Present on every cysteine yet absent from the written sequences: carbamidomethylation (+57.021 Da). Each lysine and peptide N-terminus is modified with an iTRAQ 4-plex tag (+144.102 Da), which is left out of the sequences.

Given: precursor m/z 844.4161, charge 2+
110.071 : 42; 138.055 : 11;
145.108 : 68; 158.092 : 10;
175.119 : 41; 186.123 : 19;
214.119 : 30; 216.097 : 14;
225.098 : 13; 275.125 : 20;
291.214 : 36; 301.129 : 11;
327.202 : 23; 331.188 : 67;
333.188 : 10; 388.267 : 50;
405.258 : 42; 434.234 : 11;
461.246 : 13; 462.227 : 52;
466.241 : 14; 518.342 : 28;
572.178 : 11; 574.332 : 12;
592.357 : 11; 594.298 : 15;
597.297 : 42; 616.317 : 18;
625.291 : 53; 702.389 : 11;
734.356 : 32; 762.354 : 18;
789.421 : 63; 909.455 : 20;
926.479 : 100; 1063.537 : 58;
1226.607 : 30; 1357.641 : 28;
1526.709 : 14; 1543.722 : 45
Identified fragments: 175.119: y1; 333.188: y3; 461.246: y4; 574.332: y5; 702.389: y6; 789.421: y7; 926.479: y8; 1063.537: y9; 1226.607: y10; 1357.641: y11; 331.188: b1; 462.227: b2; 625.291: b3; 762.354: b4; 158.092: y1-NH3; 909.455: y8-NH3; 434.234: a2; 597.297: a3; 734.356: a4; 216.097: int(SQ); 225.098: int(HS); 275.125: int(HH); 301.129: int(YH); 466.241: int(HSQL); 110.071: immonium H; 145.108: whole tag
Best match: WMYHHSQLQGTR (99%)
Modifications: only the fixed ones | Chemical formula: C72[13C]3H110N23[15N]O19S | Monoisotopic mass: 1686.8171 Da | Error: +0.3 ppm | Matched intensity: 71% | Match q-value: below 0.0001 | Protein's organism: Mus musculus

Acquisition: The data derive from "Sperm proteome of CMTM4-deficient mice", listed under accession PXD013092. The sample was prepared from Mus musculus. Proteins were proteolysed with trypsin. Instrument | Q Exactive.